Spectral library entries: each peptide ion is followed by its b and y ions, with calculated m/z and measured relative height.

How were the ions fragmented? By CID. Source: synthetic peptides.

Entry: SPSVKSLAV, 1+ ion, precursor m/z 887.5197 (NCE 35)
272.12 1 b3
371.19 8 b4
389.24 1 y4
499.29 19 b5
517.33 9 y5
586.32 16 b6
616.40 7 y6
699.40 60 b7
703.43 6 y7
770.44 100 b8
800.49 1 y8

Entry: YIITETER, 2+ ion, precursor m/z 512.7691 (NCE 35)
175.12 1 y1
277.15 39 b2
304.16 1 y2
318.15 1 y5++
374.70 3 y6++
390.24 10 b3
405.21 4 y3
431.24 1 y7++
491.29 4 b4
534.25 7 y4
620.33 2 b5
635.30 31 y5
721.38 1 b6
748.38 100 y6
850.42 1 b7
861.47 1 y7

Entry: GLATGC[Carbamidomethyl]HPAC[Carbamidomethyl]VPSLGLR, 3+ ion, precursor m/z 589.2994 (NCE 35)
171.11 3 b2
173.12 1 y3++
175.12 1 y1
242.15 7 b3
273.17 1 y5++
288.20 1 y2
321.70 25 y6++
343.20 5 b4
345.22 4 y3
349.16 1 b7++
371.23 3 y7++
397.68 1 b8++
400.22 2 b5
433.20 1 b9++
451.25 2 y8++
458.31 3 y4
486.77 1 y9++
513.22 4 b10++
535.29 9 y10++
545.34 8 y5
560.25 2 b6
562.75 37 b11++
603.82 4 y11++
611.28 1 b12++
642.39 54 y6
654.79 4 b13++
683.84 10 y12++
697.31 3 b7
711.34 3 b14++
712.35 46 y13++
739.85 1 b15++
741.46 3 y7
762.87 68 y14++
794.36 1 b8
796.39 1 b16++
798.39 100 y15++
854.93 1 y16++
865.40 1 b9
901.49 4 y8
972.53 1 y9
1025.43 1 b10
1069.58 1 y10
1124.50 5 b11

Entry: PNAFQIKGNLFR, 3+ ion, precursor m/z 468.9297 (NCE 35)
175.12 2 y1
212.10 12 b2
218.14 1 y3++
275.16 1 y4++
283.14 6 b3
322.19 4 y2
367.72 9 y6++
400.23 1 b7++
424.26 10 y7++
428.74 1 b8++
430.21 4 b4
435.27 4 y3
485.76 1 b9++
488.29 8 y8++
542.30 2 b10++
549.31 3 y4
558.27 7 b5
561.82 17 y9++
597.34 51 y10++
606.34 39 y5
615.84 1 b11++
654.36 100 y11++
671.35 8 b6
734.43 9 y6
799.45 1 b7
847.51 3 y7
856.47 1 b8
970.51 1 b9
975.57 1 y8
1083.59 1 b10
1122.64 1 y9
1307.72 1 y11

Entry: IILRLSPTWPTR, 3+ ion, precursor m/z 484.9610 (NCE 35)
175.12 1 y1
187.11 10 y3++
227.18 29 b2
276.17 4 y2
280.15 13 y4++
305.23 1 b5++
330.68 1 y5++
340.26 5 b3
348.74 25 b6++
373.22 90 y3
379.20 42 y6++
397.27 5 b7++
422.72 5 y7++
447.79 31 b8++
479.26 15 y8++
496.36 2 b4
540.83 46 b9++
557.31 4 y9++
559.30 29 y4
589.36 2 b10++
609.44 6 b5
613.85 100 y10++
639.88 1 b11++
660.35 6 y5
670.40 22 y11++
696.48 37 b6
757.40 18 y6
793.53 1 b7
844.43 1 y7
894.58 14 b8
957.52 1 y8
1080.66 4 b9

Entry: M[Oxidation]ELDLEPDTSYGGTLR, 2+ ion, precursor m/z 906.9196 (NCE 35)
277.09 1 b2
288.20 1 y2
389.25 1 y3
390.17 5 b3
446.27 1 y4
485.24 1 y9++
503.29 4 y5
505.20 9 b4
533.76 1 y10++
598.28 1 y11++
618.28 7 b5
666.36 4 y6
712.34 1 y13++
747.32 30 b6
753.39 4 y7
768.88 1 y14++
833.40 1 y15++
844.38 1 b7
854.44 5 y8
959.40 1 b8
969.46 1 y9
1060.45 1 b9
1066.52 100 y10
1147.48 1 b10
1195.56 25 y11
1308.64 7 y12
1310.55 2 b11
1367.57 1 b12
1423.67 7 y13
1424.59 5 b13
1525.64 1 b14
1536.75 2 y14
1638.72 1 b15
1665.80 1 y15

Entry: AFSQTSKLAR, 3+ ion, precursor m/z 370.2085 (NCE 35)
175.12 1 y1
180.12 1 y3++
219.11 11 b2
244.17 1 y4++
246.16 1 y2
287.69 1 y5++
306.14 1 b3
338.21 1 y6++
375.69 1 b7++
402.24 2 y7++
432.23 1 b8++
434.20 1 b4
445.76 100 y8++
487.34 1 y4
519.29 6 y9++
535.25 1 b5
574.37 1 y5
622.28 1 b6
675.41 1 y6
750.38 1 b7
803.47 1 y7
863.46 1 b8

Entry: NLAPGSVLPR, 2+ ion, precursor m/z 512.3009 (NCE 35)
175.12 1 y1
228.13 27 b2
272.17 3 y2
286.18 1 y5++
299.17 39 b3
363.22 8 y7++
385.26 2 y3
396.22 1 b4
398.74 12 y8++
453.25 1 b5
455.28 1 y9++
484.32 1 y4
540.28 1 b6
571.36 1 y5
628.38 1 y6
639.35 1 b7
725.43 100 y7
752.43 2 b8
796.47 21 y8
849.48 1 b9
909.55 1 y9

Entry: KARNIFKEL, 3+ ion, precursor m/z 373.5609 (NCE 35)
132.10 8 y1
178.62 1 b3++
195.12 1 y3++
200.14 1 b2
235.65 1 b4++
261.14 3 y2
268.66 1 y4++
292.19 4 b5++
325.20 3 y5++
356.24 4 b3
365.72 4 b6++
382.22 1 y6++
389.24 3 y3
429.77 12 b7++
460.27 8 y7++
470.28 1 b4
495.79 100 y8++
536.31 10 y4
583.37 1 b5
649.39 2 y5
730.44 5 b6
763.43 1 y6
858.53 1 b7